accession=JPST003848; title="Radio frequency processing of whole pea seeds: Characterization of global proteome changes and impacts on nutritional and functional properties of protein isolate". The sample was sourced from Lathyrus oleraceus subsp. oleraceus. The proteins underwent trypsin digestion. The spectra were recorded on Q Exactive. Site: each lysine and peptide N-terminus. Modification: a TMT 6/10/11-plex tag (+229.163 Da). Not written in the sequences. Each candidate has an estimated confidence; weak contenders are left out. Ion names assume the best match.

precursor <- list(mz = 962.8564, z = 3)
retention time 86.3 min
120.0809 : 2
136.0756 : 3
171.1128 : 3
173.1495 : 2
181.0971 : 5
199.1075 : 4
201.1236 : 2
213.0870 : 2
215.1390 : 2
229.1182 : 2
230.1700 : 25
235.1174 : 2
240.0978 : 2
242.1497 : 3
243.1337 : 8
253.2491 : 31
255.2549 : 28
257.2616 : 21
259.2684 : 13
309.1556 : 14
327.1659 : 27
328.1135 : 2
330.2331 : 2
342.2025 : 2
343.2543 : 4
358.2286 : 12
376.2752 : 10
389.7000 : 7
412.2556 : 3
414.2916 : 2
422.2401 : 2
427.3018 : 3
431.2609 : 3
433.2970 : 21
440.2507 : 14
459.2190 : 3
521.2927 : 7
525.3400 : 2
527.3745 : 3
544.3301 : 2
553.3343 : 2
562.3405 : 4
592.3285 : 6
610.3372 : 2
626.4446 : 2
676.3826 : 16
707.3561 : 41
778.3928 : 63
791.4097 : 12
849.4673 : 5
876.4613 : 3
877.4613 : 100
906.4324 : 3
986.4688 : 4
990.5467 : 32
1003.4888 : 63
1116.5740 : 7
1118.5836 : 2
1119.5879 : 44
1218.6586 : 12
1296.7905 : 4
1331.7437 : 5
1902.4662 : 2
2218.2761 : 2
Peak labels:
376.2752 y1 +K
433.2970 y2 +G
562.3405 y3 +E
676.3826 y4 +N
791.4097 y5 +D
906.4324 y6 +D
1003.4888 y7 +P
1116.5740 y8 +I
358.2286 b1 +Q
521.2927 b2 +Y
592.3285 b3 +A
707.3561 b4 +D
778.3928 b5 +A
877.4613 b6 +V
990.5467 b7 +I
1119.5879 b8 +E
1218.6586 b9 +V
1331.7437 b10 +L
544.3301 y3-H2O
986.4688 y7-NH3
330.2331 a1
849.4673 a6
171.1128 internal AV
181.0971 internal PT-H2O
199.1075 internal PT
201.1236 internal EV-CO
213.0870 internal PD
215.1390 internal IE-CO
229.1182 internal EV
242.1497 internal QL
243.1337 internal IE
309.1556 internal PTQ-H2O
327.1659 internal PTQ
328.1135 internal PDD
342.2025 internal VIE
440.2507 internal LPTQ
553.3343 internal PTQLI
136.0756 immonium Y
230.1700 whole tag
Peptide matches:
- QYADAVIEVLPTQLIPDDNEGK (confident, 99%)
Mods: only the fixed ones; Calculated monoisotopic mass: 2885.5428 Da; Mass error: +1.6 ppm; Bonds covered: 18 of 21; Observed mass: 2885.547 Da; Stretches of unproven order: P11-L14